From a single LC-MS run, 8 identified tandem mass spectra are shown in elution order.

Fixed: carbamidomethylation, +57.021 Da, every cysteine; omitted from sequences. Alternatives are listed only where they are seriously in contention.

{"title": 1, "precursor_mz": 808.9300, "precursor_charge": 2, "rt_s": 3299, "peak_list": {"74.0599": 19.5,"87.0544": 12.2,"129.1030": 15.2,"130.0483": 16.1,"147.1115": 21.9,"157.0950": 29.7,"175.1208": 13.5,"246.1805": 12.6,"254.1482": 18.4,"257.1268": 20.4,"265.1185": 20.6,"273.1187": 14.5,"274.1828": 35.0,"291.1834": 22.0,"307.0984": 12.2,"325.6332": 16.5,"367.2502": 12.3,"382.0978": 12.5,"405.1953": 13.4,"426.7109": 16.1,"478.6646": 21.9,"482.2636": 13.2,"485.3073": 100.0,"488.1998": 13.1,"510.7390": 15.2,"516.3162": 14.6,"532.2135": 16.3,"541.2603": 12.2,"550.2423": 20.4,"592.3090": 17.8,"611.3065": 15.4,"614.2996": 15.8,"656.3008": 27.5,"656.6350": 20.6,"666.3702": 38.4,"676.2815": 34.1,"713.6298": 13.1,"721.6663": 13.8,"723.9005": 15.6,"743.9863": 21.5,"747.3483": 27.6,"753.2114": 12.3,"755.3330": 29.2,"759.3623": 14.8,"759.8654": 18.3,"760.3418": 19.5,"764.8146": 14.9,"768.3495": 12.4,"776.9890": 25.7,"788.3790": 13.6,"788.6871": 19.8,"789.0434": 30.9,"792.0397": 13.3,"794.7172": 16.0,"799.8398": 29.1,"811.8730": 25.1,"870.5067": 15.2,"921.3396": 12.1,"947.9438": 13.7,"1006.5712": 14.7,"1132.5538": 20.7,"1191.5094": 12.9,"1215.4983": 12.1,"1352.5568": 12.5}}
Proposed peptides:
- IGDPVEHGVIDPAAVK, fairly confident
Elemental formula: C72H117N19O23
Intensity explained: 20%
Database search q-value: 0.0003
Peak annotations: 485.31 (y(5)), 666.37 (y(13)²⁺), 147.11 (y(1)), 1132.55 (b(11)), 611.31 (b(6)), 129.10 (y(1)-H2O), 1006.57 (y(10)), 482.26 (b(5)), 246.18 (y(2))

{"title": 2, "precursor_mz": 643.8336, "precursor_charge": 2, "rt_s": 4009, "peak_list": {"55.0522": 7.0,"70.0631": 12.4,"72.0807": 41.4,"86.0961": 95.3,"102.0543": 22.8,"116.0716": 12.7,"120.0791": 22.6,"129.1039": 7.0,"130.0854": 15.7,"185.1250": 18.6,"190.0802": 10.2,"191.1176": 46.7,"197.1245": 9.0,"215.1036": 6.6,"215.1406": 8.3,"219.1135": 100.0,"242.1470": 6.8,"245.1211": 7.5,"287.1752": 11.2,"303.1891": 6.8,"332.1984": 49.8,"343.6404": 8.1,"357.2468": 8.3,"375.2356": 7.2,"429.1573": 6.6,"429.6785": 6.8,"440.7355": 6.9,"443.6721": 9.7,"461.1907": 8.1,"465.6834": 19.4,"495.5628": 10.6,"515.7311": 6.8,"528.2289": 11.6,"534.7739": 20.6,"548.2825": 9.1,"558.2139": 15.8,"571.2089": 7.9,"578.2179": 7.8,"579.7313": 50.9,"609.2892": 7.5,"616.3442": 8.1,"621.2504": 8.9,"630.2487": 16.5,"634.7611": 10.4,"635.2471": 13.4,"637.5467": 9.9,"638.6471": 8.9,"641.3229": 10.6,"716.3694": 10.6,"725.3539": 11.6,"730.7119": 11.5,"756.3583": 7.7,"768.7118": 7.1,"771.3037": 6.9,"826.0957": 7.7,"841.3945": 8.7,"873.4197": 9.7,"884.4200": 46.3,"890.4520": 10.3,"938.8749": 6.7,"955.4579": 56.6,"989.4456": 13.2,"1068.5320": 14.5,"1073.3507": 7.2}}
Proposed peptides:
- AFIAGADISYMK, fairly confident
Elemental formula: C59H91N13O17S
Intensity explained: 45%
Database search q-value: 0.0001
Protein match: Enoyl-CoA hydratase (paaG, I3R4L1)
Position in protein: 60-71
Peak annotations: 219.11 (b(2)), 86.10 (immonium L/I), 955.46 (y(9)), 332.20 (b(3)), 191.12 (a(2)), 884.42 (y(8)), 120.08 (immonium F), 534.77 (y(10)²⁺), 130.09 (y(1)-NH3), 1068.53 (y(10)), 756.36 (y(6)), 129.10 (y(1)-H2O)

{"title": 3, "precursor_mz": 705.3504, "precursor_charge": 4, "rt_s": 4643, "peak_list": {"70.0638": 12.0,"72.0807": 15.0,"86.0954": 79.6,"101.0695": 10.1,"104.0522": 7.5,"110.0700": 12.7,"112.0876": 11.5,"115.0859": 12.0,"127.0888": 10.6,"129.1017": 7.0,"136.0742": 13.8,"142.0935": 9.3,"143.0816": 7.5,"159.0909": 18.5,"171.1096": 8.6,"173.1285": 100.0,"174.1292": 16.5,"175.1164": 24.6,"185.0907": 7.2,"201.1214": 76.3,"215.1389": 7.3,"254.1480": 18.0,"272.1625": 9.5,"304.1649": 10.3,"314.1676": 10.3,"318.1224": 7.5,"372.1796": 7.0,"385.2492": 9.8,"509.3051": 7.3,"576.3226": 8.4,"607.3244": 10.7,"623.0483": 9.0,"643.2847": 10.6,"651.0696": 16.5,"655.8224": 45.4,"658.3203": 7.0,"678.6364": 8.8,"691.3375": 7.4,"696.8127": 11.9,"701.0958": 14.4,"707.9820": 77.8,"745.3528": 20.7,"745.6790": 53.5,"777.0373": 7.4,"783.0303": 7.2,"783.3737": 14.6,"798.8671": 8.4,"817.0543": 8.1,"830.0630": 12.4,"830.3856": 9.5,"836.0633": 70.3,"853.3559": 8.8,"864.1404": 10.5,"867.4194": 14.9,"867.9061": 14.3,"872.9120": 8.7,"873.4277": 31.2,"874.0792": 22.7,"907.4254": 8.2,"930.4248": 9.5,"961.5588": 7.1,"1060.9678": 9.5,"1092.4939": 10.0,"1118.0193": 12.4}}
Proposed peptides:
- TVLGTLLSGNEHHVDSLADDHFEGVR, fairly confident
Elemental formula: C121H188N36O42
Intensity explained: 43%
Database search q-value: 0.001
Protein match: carbonic anhydrase (cynT, I3R357)
Position in protein: 4-29
Peak annotations: 173.13 (a(2)), 86.10 (immonium L/I), 201.12 (b(2)), 873.43 (y(24)³⁺), 175.12 (y(1)), 745.35 (y(20)³⁺), 254.15 (internal LGT-H2O), 72.08 (immonium V), 867.42 (y(15)²⁺), 701.10 (precursor-NH3⁴⁺), 110.07 (immonium H), 830.06 (b(23)³⁺), 112.09 (immonium R-NH3), 607.32 (y(5)), 304.16 (y(5)²⁺), 272.16 (internal LGT), 1060.97 (y(19)²⁺), 678.64 (y(18)³⁺), 798.87 (y(14)²⁺), 783.03 (y(21)³⁺)

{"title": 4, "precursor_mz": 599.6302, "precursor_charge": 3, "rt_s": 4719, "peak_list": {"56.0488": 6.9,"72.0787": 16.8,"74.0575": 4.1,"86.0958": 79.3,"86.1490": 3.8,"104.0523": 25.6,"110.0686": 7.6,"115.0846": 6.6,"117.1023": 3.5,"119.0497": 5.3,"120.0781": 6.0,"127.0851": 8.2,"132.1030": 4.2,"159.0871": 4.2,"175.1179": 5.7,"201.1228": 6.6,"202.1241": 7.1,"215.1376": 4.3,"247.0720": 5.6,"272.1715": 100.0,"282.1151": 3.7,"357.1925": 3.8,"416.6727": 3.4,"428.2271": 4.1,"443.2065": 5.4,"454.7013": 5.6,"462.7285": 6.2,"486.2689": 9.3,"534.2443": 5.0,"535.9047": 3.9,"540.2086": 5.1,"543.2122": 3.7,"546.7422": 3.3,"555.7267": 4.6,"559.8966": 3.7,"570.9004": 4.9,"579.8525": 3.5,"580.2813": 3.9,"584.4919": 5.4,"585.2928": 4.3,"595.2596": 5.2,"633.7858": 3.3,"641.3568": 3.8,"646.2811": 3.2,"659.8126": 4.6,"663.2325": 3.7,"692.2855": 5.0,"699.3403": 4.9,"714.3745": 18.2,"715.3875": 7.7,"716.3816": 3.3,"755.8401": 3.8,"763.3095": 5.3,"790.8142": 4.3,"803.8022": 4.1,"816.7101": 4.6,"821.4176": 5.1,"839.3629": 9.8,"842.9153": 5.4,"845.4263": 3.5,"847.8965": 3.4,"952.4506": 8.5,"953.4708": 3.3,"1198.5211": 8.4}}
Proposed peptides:
- LGVMHDGELMDIVDPR, fairly confident
Elemental formula: C76H125N21O25S2
Intensity explained: 56%
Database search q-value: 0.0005
Protein match: ABC transporter ATP-binding protein (rbsA, I3R4M4)
Position in protein: 473-488
Peak annotations: 272.17 (y(2)), 86.10 (immonium L/I), 104.05 (immonium M), 714.37 (y(6)), 72.08 (immonium V), 839.36 (b(8)), 486.27 (y(4)), 952.45 (b(9)), 1198.52 (b(11)), 110.07 (immonium H), 175.12 (y(1)), 247.07 (internal MD), 755.84 (y(13)-NH3²⁺), 845.43 (y(7))

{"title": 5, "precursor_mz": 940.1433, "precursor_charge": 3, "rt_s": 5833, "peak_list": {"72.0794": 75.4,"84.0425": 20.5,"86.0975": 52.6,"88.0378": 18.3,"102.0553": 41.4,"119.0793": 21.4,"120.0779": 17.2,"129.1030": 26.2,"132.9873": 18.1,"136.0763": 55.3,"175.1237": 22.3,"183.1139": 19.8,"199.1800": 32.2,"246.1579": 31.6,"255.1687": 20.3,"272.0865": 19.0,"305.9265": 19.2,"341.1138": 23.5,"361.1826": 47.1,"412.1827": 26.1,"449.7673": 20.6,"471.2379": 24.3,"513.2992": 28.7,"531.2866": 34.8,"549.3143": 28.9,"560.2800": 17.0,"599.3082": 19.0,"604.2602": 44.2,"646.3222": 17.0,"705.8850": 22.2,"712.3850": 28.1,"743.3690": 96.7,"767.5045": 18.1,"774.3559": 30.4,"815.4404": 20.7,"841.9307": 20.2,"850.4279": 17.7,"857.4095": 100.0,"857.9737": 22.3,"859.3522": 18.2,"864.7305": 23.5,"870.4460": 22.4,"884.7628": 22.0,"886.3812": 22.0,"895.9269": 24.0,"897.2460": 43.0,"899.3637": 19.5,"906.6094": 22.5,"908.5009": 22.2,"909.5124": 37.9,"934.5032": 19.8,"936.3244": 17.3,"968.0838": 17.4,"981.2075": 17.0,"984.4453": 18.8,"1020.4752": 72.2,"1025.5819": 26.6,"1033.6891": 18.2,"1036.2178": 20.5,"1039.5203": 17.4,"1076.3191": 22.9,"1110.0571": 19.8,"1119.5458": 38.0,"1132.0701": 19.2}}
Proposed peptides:
- LIEDLGATIVAVSDSSGAVYNPDGIDAR, fairly confident
Elemental formula: C121H196N32O45
Intensity explained: 45%
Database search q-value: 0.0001
Protein match: Glutamate dehydrogenase (gdhA1, I3R4R5)
Position in protein: 229-256
Peak annotations: 857.41 (y(8)), 743.37 (y(7)), 72.08 (immonium V), 1020.48 (y(9)), 136.08 (immonium Y), 86.10 (immonium L/I), 361.18 (y(3)), 102.06 (immonium E), 1119.55 (y(10)), 531.29 (y(5)), 199.18 (a(2)), 246.16 (y(2)), 712.39 (b(7)), 1025.58 (b(10)), 471.24 (b(4)), 908.50 (b(9)-H2O), 88.04 (immonium D), 646.32 (y(6)), 560.28 (y(10)²⁺)

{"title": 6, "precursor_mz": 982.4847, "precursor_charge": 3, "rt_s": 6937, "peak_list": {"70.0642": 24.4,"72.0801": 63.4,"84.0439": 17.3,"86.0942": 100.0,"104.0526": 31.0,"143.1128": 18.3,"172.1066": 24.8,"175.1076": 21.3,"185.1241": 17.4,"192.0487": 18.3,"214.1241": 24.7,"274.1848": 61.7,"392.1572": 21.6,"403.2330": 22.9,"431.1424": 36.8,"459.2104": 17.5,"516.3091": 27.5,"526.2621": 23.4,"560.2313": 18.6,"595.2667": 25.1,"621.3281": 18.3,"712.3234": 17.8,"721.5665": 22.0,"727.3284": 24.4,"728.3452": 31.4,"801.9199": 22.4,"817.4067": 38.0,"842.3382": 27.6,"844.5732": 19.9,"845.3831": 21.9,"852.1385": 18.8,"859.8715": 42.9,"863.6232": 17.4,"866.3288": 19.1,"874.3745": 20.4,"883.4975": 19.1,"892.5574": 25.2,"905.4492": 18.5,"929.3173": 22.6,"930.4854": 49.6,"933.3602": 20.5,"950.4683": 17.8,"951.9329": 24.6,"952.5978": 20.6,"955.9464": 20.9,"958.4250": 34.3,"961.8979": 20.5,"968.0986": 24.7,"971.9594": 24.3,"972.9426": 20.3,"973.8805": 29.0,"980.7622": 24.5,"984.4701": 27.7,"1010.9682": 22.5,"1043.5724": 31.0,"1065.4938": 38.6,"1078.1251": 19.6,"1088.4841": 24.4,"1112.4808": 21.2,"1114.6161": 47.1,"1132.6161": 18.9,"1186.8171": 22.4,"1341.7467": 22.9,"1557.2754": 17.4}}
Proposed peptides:
- ERVDENMPFAVEDADIAILDDALEVR, fairly confident
Elemental formula: C126H201N33O46S
Intensity explained: 40%
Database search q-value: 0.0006
Peak annotations: 86.09 (immonium L/I), 72.08 (immonium V), 274.18 (y(2)), 930.49 (y(8)), 1114.62 (y(10)), 859.87 (b(15)²⁺), 817.41 (y(7)), 431.14 (internal EDAD), 104.05 (immonium M), 1043.57 (y(9)), 516.31 (y(4)), 595.27 (b(10)²⁺), 951.93 (b(17)²⁺), 70.06 (immonium P), 403.23 (y(3)), 874.37 (b(7)), 905.45 (y(17)-H2O²⁺), 84.04 (immonium E-H2O)

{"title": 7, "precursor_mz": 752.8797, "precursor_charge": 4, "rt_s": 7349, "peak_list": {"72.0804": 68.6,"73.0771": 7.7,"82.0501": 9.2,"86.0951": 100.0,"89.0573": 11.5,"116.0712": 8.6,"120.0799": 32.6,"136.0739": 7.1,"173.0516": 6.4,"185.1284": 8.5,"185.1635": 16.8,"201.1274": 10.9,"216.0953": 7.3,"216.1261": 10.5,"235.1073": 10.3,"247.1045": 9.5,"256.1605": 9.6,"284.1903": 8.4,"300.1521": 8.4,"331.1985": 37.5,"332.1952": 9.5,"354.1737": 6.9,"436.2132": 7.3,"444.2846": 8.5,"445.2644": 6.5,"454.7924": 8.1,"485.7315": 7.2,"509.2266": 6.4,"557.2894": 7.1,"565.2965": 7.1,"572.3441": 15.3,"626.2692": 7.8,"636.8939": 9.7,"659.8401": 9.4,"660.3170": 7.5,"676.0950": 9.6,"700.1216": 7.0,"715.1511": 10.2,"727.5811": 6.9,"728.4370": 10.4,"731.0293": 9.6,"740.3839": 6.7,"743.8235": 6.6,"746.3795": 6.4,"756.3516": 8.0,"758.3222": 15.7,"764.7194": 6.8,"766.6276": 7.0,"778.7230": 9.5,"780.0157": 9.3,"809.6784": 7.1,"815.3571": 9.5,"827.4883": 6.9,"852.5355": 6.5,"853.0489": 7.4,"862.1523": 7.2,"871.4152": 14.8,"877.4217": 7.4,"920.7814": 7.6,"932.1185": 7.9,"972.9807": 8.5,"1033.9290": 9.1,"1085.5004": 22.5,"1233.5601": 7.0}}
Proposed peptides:
- RDEVEELVDFIDSYESVGVVGVAGIPSK, fairly confident
Elemental formula: C133H210N32O47
Intensity explained: 45%
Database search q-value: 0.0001
Protein match: Large ribosomal subunit protein uL10 (rplJ, I3R884)
Position in protein: 17-44
Peak annotations: 86.10 (immonium L/I), 72.08 (immonium V), 331.20 (y(3)), 120.08 (immonium F), 1085.50 (b(9)), 758.32 (b(6)), 572.34 (y(6)), 871.42 (b(7)), 728.44 (y(8)), 444.28 (y(4)), 436.21 (b(7)²⁺), 136.07 (immonium Y), 827.49 (y(9))

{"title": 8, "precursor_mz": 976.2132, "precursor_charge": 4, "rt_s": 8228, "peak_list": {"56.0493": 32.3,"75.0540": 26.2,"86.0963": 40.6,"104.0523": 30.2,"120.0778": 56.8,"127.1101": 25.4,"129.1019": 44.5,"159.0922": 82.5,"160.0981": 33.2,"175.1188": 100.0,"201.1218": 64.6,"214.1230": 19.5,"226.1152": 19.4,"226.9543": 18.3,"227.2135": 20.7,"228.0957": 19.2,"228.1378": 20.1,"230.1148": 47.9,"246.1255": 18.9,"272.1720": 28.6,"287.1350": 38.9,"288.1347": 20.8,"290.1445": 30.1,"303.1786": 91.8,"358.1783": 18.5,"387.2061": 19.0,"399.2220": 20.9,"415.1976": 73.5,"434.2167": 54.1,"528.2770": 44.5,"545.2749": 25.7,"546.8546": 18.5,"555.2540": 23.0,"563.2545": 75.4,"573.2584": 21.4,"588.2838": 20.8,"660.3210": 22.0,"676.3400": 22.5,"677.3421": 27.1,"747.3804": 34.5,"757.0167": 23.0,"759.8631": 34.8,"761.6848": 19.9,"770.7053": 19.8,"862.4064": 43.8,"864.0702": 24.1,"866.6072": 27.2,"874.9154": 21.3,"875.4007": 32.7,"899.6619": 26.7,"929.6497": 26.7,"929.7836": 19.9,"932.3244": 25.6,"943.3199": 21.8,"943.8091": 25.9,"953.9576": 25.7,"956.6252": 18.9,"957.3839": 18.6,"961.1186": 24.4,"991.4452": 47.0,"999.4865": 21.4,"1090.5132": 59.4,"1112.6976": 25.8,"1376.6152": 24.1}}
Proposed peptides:
- DIWLNSANEAFKEVMGTSAFAAATGQTVEDALEMQR, fairly confident
Elemental formula: C168H261N45O58S2
Intensity explained: 52%
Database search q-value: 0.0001
Protein match: Poly(3-hydroxyalkanoate) polymerase subunit PhaE (phaE, I3R9Z3)
Position in protein: 94-129
Peak annotations: 175.12 (y(1)), 303.18 (y(2)), 159.09 (immonium W), 563.25 (y(4)), 415.20 (b(3)), 201.12 (a(2)), 1090.51 (y(9)), 434.22 (y(3)), 230.11 (internal QT), 991.45 (y(8)), 528.28 (b(4)), 862.41 (y(7)), 86.10 (immonium L/I), 287.14 (internal TGQ), 759.86 (b(13)²⁺), 747.38 (y(6)), 104.05 (immonium M), 953.96 (b(17)²⁺), 676.34 (y(5)), 660.32 (y(11)²⁺), 874.92 (b(15)²⁺), 288.13 (internal VMG), 387.21 (a(3))

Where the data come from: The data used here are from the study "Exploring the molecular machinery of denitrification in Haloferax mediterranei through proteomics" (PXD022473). Derived from Haloferax mediterranei ATCC 33500. Sample details: strain: R-4 (ATCC 33500); material: membrane fraction (detergent micelles); genotype: wild type; treatment: anaerobic with 50 mM nitrate (denitrifying); time: 6 days anaerobic incubation; medium: 20% salt water with 0.5% yeast extract; extract: Triton X-100 solubilised membrane proteins; method: reversed-phase peptide LC, positive ESI QTOF, Auto MS/MS. Proteins were cut into peptides with trypsin. Fragmentation was carried out by CID.